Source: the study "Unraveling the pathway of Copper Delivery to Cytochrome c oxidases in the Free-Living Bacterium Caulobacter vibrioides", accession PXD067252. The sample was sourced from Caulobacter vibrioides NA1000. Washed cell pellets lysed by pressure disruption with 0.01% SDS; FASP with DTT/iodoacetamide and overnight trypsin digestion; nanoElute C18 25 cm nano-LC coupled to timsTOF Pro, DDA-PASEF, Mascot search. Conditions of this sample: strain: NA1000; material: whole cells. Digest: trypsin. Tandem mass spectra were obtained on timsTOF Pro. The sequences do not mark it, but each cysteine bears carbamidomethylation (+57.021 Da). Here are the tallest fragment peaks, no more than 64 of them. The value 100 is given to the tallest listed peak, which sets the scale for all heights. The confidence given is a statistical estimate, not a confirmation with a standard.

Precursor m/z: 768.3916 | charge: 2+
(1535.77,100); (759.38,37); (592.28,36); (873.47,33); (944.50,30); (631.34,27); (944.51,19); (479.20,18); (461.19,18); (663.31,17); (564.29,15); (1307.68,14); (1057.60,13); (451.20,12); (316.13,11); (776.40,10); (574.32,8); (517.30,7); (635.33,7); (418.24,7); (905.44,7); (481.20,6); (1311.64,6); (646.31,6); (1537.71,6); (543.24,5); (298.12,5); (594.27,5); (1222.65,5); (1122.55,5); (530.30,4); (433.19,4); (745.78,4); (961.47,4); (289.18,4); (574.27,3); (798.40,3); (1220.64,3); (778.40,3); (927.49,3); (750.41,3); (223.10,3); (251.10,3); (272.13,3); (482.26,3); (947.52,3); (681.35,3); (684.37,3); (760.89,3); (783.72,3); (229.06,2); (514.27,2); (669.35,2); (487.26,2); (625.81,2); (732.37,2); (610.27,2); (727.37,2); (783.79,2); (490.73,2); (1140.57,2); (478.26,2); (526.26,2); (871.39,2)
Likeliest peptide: PMSYLALEGGVEAAK, probability 0.99
Elemental formula: C68H110N16O22S; Theoretical neutral mass: 1534.7701 Da; Mass error: -1.0 ppm; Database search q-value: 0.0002; Species: Caulobacter vibrioides; Neutral mass: 1534.769 Da; Order not fixed by the main ion series: P1-M2, A13-K15
Assignments:
(1535.77,100) [prec]; (759.38,37) [prec-H2O^2]; (592.28,36) [b5]; (873.47,33) [y9]; (944.50,30) [y10]; (631.34,27) [y7]; (944.51,19) [unassigned]; (479.20,18) [b4]; (461.19,18) [b4-H2O]; (663.31,17) [b6]; (564.29,15) [a5]; (1307.68,14) [y13]; (1057.60,13) [y11]; (451.20,12) [a4]; (316.13,11) [b3]; (776.40,10) [b7]; (574.32,8) [y6]; (517.30,7) [y5]; (635.33,7) [unassigned]; (418.24,7) [y4]; (905.44,7) [b8]; (481.20,6) [unassigned]; (1311.64,6) [unassigned]; (646.31,6) [unassigned]; (1537.71,6) [unassigned]; (543.24,5) [unassigned]; (298.12,5) [b3-H2O]; (594.27,5) [unassigned]; (1222.65,5) [unassigned]; (1122.55,5) [unassigned]; (530.30,4) [unassigned]; (433.19,4) [unassigned]; (745.78,4) [unassigned]; (961.47,4) [unassigned]; (289.18,4) [y3]; (574.27,3) [b5-H2O]; (798.40,3) [unassigned]; (1220.64,3) [y12]; (778.40,3) [unassigned]; (927.49,3) [y10-NH3]; (750.41,3) [unassigned]; (223.10,3) [unassigned]; (251.10,3) [internal SY]; (272.13,3) [unassigned]; (482.26,3) [unassigned]; (947.52,3) [unassigned]; (681.35,3) [unassigned]; (684.37,3) [unassigned]; (760.89,3) [unassigned]; (783.72,3) [unassigned]; (229.06,2) [unassigned]; (514.27,2) [unassigned]; (669.35,2) [unassigned]; (487.26,2) [unassigned]; (625.81,2) [unassigned]; (732.37,2) [unassigned]; (610.27,2) [unassigned]; (727.37,2) [unassigned]; (783.79,2) [unassigned]; (490.73,2) [unassigned]; (1140.57,2) [unassigned]; (478.26,2) [unassigned]; (526.26,2) [unassigned]; (871.39,2) [unassigned]